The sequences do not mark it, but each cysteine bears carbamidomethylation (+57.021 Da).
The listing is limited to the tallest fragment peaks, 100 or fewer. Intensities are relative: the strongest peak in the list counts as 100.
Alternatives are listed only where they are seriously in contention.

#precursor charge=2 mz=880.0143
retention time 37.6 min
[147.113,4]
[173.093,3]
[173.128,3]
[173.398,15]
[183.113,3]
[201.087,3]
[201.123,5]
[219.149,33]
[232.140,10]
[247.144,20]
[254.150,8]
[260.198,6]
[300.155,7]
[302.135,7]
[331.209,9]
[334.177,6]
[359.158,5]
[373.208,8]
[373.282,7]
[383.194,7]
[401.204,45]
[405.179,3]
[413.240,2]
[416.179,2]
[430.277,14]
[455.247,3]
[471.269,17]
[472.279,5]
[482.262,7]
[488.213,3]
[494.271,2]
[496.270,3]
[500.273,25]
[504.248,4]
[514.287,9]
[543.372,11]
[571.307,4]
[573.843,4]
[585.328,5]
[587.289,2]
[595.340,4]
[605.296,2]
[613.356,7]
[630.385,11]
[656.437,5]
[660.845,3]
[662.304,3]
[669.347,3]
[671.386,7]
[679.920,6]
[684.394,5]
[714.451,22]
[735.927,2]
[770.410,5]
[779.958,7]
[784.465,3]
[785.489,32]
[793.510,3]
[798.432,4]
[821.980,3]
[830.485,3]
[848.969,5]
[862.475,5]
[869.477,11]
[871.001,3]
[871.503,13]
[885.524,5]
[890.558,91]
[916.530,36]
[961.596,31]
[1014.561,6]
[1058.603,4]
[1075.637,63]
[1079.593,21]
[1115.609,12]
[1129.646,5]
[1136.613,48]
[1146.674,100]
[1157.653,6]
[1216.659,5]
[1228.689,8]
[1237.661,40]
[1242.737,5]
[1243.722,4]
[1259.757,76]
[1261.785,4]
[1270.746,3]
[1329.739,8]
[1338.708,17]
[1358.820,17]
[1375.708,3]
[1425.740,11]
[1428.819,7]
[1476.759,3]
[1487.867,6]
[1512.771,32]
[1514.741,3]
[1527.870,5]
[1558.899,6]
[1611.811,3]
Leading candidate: VTAEVIANAPHLIVVGR
Probability correct: 99%
Modifications: none
Molecular formula: C79H135N23O22
Error: -0.7 ppm
From protein: D-3-phosphoglycerate dehydrogenase (serA, A0A0D8FW32)
Protein positions: 54-70
Taxon: Ferrimicrobium acidiphilum
Stretches of unproven order: G16-R17
Explained peaks: 173.093 (int TA), 173.128 (a2), 183.113 (b2-H2O), 201.087 (int AE), 201.123 (b2), 232.140 (y2), 254.150 (b3-H2O), 300.155 (int AEV), 302.135 (int TAE), 331.209 (y3), 373.208 (a4), 383.194 (b4-H2O), 401.204 (b4), 413.240 (int AEVI), 430.277 (y4), 472.279 (a5), 482.262 (b5-H2O), 500.273 (b5), 573.843 (y11++), 595.340 (b6-H2O), 613.356 (b6), 630.385 (y12++), 656.437 (y6), 679.920 (y13++), 684.394 (b7), 735.927 (y14-NH3++), 779.958 (y15++), 793.510 (y7), 798.432 (b8), 830.485 (y16++), 869.477 (b9), 871.001 (p-H2O++), 871.503 (p-NH3++), 890.558 (y8), 961.596 (y9), 1058.603 (y10-NH3), 1075.637 (y10), 1129.646 (y11-NH3), 1146.674 (y11), 1216.659 (b12), 1242.737 (y12-NH3), 1259.757 (y12), 1329.739 (b13), 1358.820 (y13), 1428.819 (b14), 1487.867 (y14), 1527.870 (b15), 1558.899 (y15)
Likely co-fragmented peptide: FVSSTTGYMAGNGIILK (2+), giving 147.113 (y1), 247.144 (b2), 260.198 (y2), 334.177 (b3), 373.282 (y3), 714.451 (y7), 785.489 (y8), 916.530 (y9), 1079.593 (y10), 1136.613 (y11), 1237.661 (y12), 1338.708 (y13), 1425.740 (y14), 1512.771 (y15)

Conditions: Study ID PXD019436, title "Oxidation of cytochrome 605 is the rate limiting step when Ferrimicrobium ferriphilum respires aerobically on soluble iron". In terms of species, the sample is from Ferrimicrobium acidiphilum DSM 19497. Experimental condition: run type: fraction series; strain: DSM 19497; material: cells; fraction: basic reverse phase fraction 02. Proteins were digested with trypsin. Acquisition: HCD on Orbitrap Fusion.